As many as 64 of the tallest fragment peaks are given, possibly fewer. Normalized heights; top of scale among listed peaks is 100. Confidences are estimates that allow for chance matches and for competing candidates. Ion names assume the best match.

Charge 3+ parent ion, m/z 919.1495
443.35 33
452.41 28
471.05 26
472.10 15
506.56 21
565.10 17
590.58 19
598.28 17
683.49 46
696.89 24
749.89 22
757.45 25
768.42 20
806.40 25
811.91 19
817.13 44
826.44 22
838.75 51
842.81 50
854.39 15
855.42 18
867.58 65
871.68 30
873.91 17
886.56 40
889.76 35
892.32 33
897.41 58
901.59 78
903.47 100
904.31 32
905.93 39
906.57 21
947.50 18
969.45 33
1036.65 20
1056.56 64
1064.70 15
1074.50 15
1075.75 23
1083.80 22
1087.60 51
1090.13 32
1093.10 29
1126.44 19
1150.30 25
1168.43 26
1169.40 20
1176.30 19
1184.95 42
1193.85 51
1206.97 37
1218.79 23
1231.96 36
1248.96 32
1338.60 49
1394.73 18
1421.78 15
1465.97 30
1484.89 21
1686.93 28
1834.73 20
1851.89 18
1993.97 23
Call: no confident match
Measured neutral mass: 2754.427 Da

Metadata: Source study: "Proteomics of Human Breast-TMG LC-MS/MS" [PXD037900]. Conditions of this sample: organism: Homo sapiens; material: decellularized breast tissue extracellular matrix; method: nanoLC-MS/MS, LTQ-Orbitrap Elite. Protease used: trypsin. Spectra were acquired by CID fragmentation. Expect fragment mass errors of up to 0.5 m/z.